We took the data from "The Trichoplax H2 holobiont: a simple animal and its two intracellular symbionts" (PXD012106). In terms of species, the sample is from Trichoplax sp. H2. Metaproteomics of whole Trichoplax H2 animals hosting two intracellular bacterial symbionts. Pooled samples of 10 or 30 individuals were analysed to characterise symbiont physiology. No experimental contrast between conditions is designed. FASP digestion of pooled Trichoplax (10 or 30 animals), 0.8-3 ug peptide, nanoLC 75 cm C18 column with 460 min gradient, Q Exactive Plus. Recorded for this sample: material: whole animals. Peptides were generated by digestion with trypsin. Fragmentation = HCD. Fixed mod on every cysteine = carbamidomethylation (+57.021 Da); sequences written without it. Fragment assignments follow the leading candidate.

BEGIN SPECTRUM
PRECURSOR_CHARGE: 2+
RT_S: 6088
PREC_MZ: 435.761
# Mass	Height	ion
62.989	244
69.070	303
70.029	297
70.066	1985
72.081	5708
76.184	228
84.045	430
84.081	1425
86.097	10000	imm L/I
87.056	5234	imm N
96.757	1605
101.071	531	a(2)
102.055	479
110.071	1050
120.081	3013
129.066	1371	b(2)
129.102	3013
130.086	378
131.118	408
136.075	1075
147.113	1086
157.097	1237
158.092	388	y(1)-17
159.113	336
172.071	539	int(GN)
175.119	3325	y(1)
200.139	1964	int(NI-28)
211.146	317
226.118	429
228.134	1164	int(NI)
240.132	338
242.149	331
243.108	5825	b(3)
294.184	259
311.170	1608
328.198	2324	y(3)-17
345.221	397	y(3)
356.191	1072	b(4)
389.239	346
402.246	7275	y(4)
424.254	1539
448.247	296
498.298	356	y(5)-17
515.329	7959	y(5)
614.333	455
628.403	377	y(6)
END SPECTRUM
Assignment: AGNIIGGIR [99%]
Elemental formula: C37H67N13O11 | Theoretical neutral mass: 869.5083 Da | Explained intensity: 62% | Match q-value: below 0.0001 | From protein: K Homology domain-containing protein (TRIADDRAFT_64399, B3SCJ7) | Residues: 90-98 | Precursor neutral mass: 869.507 Da | Residues the ladder does not order: A1-G2, G7-I8